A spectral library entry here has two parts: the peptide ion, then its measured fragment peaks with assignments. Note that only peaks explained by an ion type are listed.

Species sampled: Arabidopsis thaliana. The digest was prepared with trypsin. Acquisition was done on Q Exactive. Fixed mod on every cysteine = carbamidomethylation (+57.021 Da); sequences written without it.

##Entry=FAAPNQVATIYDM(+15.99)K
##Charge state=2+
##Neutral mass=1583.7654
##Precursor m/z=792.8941
M/Z, intensity, ion
340.163, 39.6, int PNQ
508.245, 17.4, y4-CH4SO+
533.772, 4.0, y9-H2O++
554.230, 2.9, y4-H2O+
572.243, 37.0, y4+
599.794, 2.7, y10++
612.277, 8.7, b6-NH3+
616.318, 29.2, y11-CH4SO++
621.325, 8.1, y5-CH4SO+
629.302, 5.9, b6+
639.813, 15.7, y11-NH3++
648.322, 64.6, y11++
651.841, 9.0, y12-CH4SO++
675.322, 4.0, y12-NH3++
683.841, 22.2, y12++
711.346, 4.2, b7-NH3+
728.379, 5.4, b7+
786.379, 36.7, y6+
839.401, 5.6, y7-H2O+
857.409, 100.0, y7+
892.479, 31.4, y8-CH4SO+
938.465, 3.6, y8-H2O+
956.479, 55.8, y8+
1020.539, 16.2, y9-CH4SO+
1067.512, 14.8, y9-NH3+
1084.538, 32.8, y9+
1134.585, 18.5, y10-CH4SO+
1198.580, 36.4, y10+
1231.636, 49.9, y11-CH4SO+
1277.613, 6.9, y11-H2O+
1295.636, 64.5, y11+
1302.666, 7.5, y12-CH4SO+
1366.673, 11.8, y12+
END
Assignment confidence: 99%

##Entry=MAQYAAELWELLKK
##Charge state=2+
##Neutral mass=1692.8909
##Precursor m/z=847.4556
M/Z, intensity, ion
331.147, 29.2, b3+
388.289, 6.6, y3+
466.211, 4.2, a4+
494.216, 4.6, b4+
501.374, 7.3, y4+
542.298, 4.3, int LWEL
548.217, 3.3, b5-NH3+
630.422, 4.9, y5+
682.385, 2.9, y11++
737.413, 31.1, y12-H2O++
765.325, 2.9, b7+
816.501, 22.9, y6+
878.412, 3.2, b8+
929.595, 16.1, y7+
1058.628, 35.1, y8+
1129.667, 72.8, y9+
1200.704, 67.4, y10+
1363.773, 100.0, y11+
1474.803, 15.7, y12-NH3+
1491.808, 16.4, y12+
END
Assignment confidence: 99%

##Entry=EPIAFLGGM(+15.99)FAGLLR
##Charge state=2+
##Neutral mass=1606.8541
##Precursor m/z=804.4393
M/Z, intensity, ion
322.176, 21.5, b3-H2O+
393.215, 57.5, b4-H2O+
411.219, 9.0, b4+
458.310, 5.7, y4+
540.283, 12.9, b5-H2O+
558.292, 6.5, b5+
816.479, 8.2, y8-CH4SO+
823.446, 5.6, y7+
873.502, 83.0, y9-CH4SO+
880.472, 18.2, y8+
937.497, 100.0, y9+
986.578, 57.1, y10-CH4SO+
1050.578, 56.7, y10+
1133.649, 53.8, y11-CH4SO+
1197.647, 43.4, y11+
1204.690, 41.1, y12-CH4SO+
1268.684, 37.8, y12+
END
Assignment confidence: 99%